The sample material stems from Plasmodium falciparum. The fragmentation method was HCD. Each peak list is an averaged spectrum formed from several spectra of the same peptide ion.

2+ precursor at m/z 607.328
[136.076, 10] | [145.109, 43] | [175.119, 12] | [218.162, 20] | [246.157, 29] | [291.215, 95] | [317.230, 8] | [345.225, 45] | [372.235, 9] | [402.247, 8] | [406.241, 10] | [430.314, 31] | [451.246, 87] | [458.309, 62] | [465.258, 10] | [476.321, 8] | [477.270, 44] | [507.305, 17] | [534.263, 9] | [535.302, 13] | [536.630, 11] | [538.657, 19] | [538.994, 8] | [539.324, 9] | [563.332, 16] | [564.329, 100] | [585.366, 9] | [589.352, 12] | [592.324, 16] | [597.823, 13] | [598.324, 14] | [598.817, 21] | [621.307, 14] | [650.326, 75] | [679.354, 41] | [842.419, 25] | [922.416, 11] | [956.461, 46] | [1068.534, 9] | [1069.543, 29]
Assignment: (itraq4)-INYDIC(cam)K(itraq4)
Confidence in the match: 99%
Runners-up: none close
Modified residues: an iTRAQ 4-plex tag on the N-terminus, carbamidomethylation on C6 and an iTRAQ 4-plex tag on K7
Molecular formula: C48[13C]6H88N12[15N]2O15S
Monoisotopic mass: 1212.6416 Da
Cleavages seen: 6 of 6
Order not shown by the fragments: none
Fragment ions:
- 291.215: y1
- 451.246: y2
- 564.329: y3
- 679.354: y4
- 842.419: y5
- 956.461: y6
- 372.235: b2
- 535.302: b3
- 650.326: b4
- 507.305: a3
- 598.324: prec-H2O^2
- 598.817: prec-NH3^2
- 136.076: immonium Y
- 145.109: tag ion